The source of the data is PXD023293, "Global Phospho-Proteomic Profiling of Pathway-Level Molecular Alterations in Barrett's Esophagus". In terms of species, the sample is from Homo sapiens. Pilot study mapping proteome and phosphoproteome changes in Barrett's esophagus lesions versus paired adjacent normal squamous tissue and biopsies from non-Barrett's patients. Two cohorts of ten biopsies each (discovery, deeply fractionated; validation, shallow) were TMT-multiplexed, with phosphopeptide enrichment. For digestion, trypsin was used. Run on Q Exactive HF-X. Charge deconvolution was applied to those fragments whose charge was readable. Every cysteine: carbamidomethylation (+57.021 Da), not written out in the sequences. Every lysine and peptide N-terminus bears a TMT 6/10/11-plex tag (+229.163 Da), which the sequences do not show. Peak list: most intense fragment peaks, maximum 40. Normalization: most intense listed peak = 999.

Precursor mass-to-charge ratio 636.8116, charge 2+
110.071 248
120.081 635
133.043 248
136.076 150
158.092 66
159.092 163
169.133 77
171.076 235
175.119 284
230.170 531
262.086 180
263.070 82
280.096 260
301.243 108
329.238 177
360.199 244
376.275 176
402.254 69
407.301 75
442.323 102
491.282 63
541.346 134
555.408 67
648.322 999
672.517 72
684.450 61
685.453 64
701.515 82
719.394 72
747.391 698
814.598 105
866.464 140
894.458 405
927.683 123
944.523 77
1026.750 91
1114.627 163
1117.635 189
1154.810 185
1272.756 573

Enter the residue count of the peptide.
Peptide length = 9 residues.

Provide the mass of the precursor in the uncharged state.
1271.609 Da, from (m/z − 1.00728) × 2.

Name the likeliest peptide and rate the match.
TAMDVFVCT
P(correct): 99%

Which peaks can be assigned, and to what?
120.08 is imm(F); 133.04 is imm(C(cam)); 230.17 is intact tag; 262.09 is y2-H2O; 280.10 is y2; 402.25 is b2; 648.32 is b4; 719.39 is a5; 747.39 is b5; 866.46 is a6; 894.46 is b6

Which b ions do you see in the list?
b2, b4, b5 and b6.